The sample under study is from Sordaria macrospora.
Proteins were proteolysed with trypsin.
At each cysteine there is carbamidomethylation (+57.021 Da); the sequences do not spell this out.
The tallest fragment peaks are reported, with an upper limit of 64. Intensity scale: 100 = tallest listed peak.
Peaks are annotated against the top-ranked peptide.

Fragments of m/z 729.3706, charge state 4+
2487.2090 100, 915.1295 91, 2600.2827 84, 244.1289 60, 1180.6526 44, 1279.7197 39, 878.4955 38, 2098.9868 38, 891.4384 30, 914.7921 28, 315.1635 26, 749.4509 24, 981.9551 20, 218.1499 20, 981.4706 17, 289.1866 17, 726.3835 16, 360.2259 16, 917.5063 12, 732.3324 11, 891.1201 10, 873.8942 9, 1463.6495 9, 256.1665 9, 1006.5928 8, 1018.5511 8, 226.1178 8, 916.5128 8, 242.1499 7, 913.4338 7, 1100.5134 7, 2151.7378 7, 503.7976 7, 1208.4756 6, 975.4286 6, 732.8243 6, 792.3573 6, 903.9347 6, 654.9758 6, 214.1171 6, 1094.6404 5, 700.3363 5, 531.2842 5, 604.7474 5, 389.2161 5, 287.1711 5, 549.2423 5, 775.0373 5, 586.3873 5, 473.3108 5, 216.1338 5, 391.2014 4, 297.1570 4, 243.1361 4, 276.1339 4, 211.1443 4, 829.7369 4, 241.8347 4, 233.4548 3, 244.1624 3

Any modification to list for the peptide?
Modifications to report: none.

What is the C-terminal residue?
Residue: lysine (K).

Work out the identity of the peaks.
218.1499 -> y2; 289.1866 -> y3; 360.2259 -> y4; 473.3108 -> y5; 586.3873 -> y6; 749.4509 -> y7; 878.4955 -> y8; 1006.5928 -> y9; 503.7976 -> y9 2+; 1180.6526 -> y11; 1279.7197 -> y12; 726.3835 -> y14 2+; 981.4706 -> y18 2+; 2098.9868 -> y19; 700.3363 -> y19 3+; 2487.2090 -> y22; 829.7369 -> y22 3+; 2600.2827 -> y23; 891.1201 -> y24 3+; 914.7921 -> y25 3+; 244.1289 -> b3; 315.1635 -> b4; 903.9347 -> y17-H2O 2+; 226.1178 -> b3-H2O; 297.1570 -> b4-H2O; 216.1338 -> a3; 287.1711 -> a4; 214.1171 -> internal-AAA; 242.1499 -> internal-QL; 256.1665 -> internal-AAL; 276.1339 -> internal-FQ; 389.2161 -> internal-LFQ

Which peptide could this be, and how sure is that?
#1 TAAALFQLHHEEDGDVSSKEYLIAAAK, probability 0.99

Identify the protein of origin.
DSBA-like thioredoxin domain-containing protein (SMACR_03660, A0A8S8ZWD3), residues 128 to 154.

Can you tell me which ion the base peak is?
The ion at m/z 2487.2090 is y22, corresponding to the last 22 residues (FQLHHEEDGDVSSKEYLIAAAK), charge 1+.

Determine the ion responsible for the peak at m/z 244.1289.
That peak, m/z 244.1289, is b3: the first 3 residues (TAA), charge 1+.